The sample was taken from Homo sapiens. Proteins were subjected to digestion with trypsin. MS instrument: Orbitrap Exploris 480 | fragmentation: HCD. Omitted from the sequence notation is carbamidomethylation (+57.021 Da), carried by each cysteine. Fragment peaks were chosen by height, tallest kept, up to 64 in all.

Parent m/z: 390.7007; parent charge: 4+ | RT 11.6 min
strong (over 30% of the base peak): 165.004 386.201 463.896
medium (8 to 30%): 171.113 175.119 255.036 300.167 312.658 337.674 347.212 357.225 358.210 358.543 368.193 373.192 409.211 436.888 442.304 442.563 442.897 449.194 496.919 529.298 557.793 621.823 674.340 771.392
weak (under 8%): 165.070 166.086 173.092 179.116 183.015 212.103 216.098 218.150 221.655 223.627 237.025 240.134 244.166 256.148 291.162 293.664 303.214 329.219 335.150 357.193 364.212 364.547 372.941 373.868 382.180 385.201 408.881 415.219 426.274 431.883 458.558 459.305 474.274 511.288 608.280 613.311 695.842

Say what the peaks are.
  463.896 y11^3
  386.201 y6^2
  771.392 y6
  496.919 y12^3
  171.113 b2
  557.793 y9^2
  175.119 y1
  373.192 y12^4 13C
  674.340 y5
  449.194 y3
  337.674 y5^2
  621.823 y10^2
  372.941 y12^4
  216.098 internal QS
  335.150 y2

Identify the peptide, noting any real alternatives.
* AVM[Oxidation]QSQKPPKNCR (very high)